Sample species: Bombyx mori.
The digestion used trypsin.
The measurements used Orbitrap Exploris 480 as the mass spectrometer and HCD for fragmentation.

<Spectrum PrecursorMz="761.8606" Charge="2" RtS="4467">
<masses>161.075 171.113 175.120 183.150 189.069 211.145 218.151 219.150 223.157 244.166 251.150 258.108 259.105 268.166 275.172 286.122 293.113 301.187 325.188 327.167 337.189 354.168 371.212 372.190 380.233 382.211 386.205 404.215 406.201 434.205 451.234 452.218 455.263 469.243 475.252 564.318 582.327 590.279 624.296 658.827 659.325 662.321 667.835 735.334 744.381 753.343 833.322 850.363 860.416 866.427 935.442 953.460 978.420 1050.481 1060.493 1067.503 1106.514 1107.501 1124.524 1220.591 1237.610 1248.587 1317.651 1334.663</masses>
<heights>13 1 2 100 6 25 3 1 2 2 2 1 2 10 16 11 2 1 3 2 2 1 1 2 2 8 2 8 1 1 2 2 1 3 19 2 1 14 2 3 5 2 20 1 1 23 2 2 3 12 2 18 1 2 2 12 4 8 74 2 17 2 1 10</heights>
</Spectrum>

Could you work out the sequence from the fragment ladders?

The precursor ion at m/z 761.8606 carries charge 2+, so its neutral mass is 1521.707 Da.

From a start of water plus a proton (19.018), the y ions read from the C-terminal end:
y2 218.151: +199.133 = tentatively A + K, order unknown
y3 275.172: +57.021 = G
y4 404.215: +129.043 = E
y5 475.252: +71.037 = A
y6 590.279: +115.027 = D
y7 753.343: +163.064 = Y
y8 866.427: +113.084 = L/I
y9 953.460: +87.033 = S
y10 1067.503: +114.043 = N
y11 1124.524: +57.021 = G
y12 1237.610: +113.086 = L/I
y13 1334.663: +97.053 = P
Going from the last y ion to the whole peptide (MH+): 188.05 = tentatively G + M, order unknown

b ladder, read from the N-terminal end, beginning with a proton (1.007):
b2 189.069: +188.062 = tentatively G + M, or S + T, order unknown
b3 286.122: +97.053 = P

What the steps support is [188.062 Da]PLGNSLYDAEG[199.133 Da]; they leave the rest open. Leu and Ile weigh the same, so both are written L.

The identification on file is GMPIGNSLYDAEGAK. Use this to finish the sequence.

Gap 188.062 -> GM (188.062)
Gap 199.133 -> AK (199.132)
The whole peptide comes to 1521.713 Da, against 1521.707 measured.

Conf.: probable
Peaks accounted for:
m/z 161.075: a2+
m/z 171.113: int(IG)
m/z 183.150: int(PI-CO)
m/z 189.069: b2+
m/z 211.145: int(PI)
m/z 218.151: y2+
m/z 258.108: int(AEG)
m/z 259.105: int(GNS)
m/z 268.166: int(PIG)
m/z 275.172: y3+
m/z 286.122: b3+
m/z 372.190: int(IGNS)
m/z 382.211: int(PIGN)
m/z 386.205: y4-H2O+
m/z 404.215: y4+
m/z 469.243: int(PIGNS)
m/z 475.252: y5+
m/z 582.327: int(PIGNSL)
m/z 590.279: y6+
m/z 658.827: y13-H2O++
m/z 659.325: y13-NH3++
m/z 667.835: y13++
m/z 735.334: y7-H2O+
m/z 753.343: y7+
m/z 866.427: y8+
m/z 935.442: y9-H2O+
m/z 953.460: y9+
m/z 1050.481: y10-NH3+
m/z 1067.503: y10+
m/z 1106.514: y11-H2O+
m/z 1107.501: y11-NH3+
m/z 1124.524: y11+
m/z 1220.591: y12-NH3+
m/z 1237.610: y12+
m/z 1334.663: y13+